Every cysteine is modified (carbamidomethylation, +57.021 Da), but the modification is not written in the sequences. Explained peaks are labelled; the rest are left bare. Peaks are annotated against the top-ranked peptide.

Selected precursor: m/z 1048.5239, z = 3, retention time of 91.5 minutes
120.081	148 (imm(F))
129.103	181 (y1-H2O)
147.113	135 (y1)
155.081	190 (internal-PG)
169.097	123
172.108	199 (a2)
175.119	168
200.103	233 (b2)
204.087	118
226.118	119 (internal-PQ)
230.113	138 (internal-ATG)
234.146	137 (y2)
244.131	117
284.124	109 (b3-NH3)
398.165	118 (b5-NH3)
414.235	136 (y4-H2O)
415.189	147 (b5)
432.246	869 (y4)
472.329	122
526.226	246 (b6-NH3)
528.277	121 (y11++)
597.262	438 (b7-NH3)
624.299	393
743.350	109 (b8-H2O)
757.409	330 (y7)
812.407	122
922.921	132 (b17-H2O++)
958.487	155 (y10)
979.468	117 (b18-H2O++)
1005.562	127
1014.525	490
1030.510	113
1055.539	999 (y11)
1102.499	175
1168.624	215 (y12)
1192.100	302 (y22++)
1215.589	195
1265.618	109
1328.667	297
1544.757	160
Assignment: QATGGQAFPQSVFDHYQILPGGSPLDPTSK (90%)
Modified residues: none
Chemical formula: C141H211N37O45
Precursor error: +4.4 ppm
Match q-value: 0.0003
Protein match: Elongation factor 2 (EFT2, A0ABP0DEY6)
Residues: 787-816
Measured neutral mass: 3142.550 Da
Order not fixed by the main ion series: Q1-A2, T3-G5, Q6-F8, P9-I18, G21-S23, P24-D26, P27-T28

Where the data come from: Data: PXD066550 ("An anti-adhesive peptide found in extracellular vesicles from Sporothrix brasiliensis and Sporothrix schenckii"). Source species: Sporothrix sp. Extracellular vesicles were isolated from two sporotrichosis agents, Sporothrix brasiliensis and Sporothrix schenckii, grown on solid medium, and their protein cargo was characterised by label-free proteomics to find shared and species-specific components. Three biological replicates per species were run, mostly in technical duplicate. The proteins had been digested by trypsin. Instrument and fragmentation method: Orbitrap Exploris 480, HCD.